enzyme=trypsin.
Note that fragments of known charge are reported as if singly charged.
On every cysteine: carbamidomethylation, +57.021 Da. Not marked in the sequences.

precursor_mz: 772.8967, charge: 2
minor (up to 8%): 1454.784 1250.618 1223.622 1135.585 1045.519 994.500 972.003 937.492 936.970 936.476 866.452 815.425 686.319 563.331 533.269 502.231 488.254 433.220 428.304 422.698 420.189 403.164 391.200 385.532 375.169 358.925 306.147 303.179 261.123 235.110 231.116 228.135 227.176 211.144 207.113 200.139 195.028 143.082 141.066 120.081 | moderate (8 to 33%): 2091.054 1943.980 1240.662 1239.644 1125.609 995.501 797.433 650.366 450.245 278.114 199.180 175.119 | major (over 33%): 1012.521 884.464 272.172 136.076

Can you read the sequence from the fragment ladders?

Neutral precursor mass: 1543.779 Da, from m/z 772.8967 at charge 2+.

y series from the C-terminal end, starting value H2O + H+ (19.018):
y1 175.119: +156.101 = R
y2 303.179: +128.060 = Q
y3 450.245: +147.066 = F
y4 563.331: +113.086 = L/I
y5 650.366: +87.035 = S
y6 797.433: +147.067 = F
y7 884.464: +87.031 = S
y8 1012.521: +128.057 = Q
y9 1125.609: +113.088 = L/I
y10 1239.644: +114.035 = N
Delta mass, final y ion to intact peptide (MH+): 305.14 = an open gap

b series, reading in from the N-terminus, initial value a proton (1.007):
b2 143.082: +142.075 = possibly A + A
b3 306.147: +163.065 = Y
b4 420.189: +114.042 = N
b5 533.269: +113.080 = L/I

What the steps support is {142.075}YNLQSFSLFQR; they leave the rest open. Each L may be isoleucine.

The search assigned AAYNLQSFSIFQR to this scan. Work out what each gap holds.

- AA: calculated 142.074, observed 142.075
Total: 1543.778 Da calculated, 1543.779 Da from the precursor.

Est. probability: 0.99
Labelled peaks: imm. F at 120.081; imm. Y at 136.076; b2+ at 143.082; y1+ at 175.119; int. NL-CO at 200.139; int. AY-CO at 207.113; int. NL at 228.135; int. AY at 235.110; int. YN at 278.114; y2+ at 303.179; b3+ at 306.147; int. YNL at 391.200; b4-NH3+ at 403.164; b4+ at 420.189; y3-NH3+ at 433.220; y3+ at 450.245; b5+ at 533.269; y4+ at 563.331; y5+ at 650.366; y6+ at 797.433; y7-H2O+ at 866.452; y7+ at 884.464; y8-H2O+ at 994.500; y8-NH3+ at 995.501; y8+ at 1012.521; y9+ at 1125.609; y10+ at 1239.644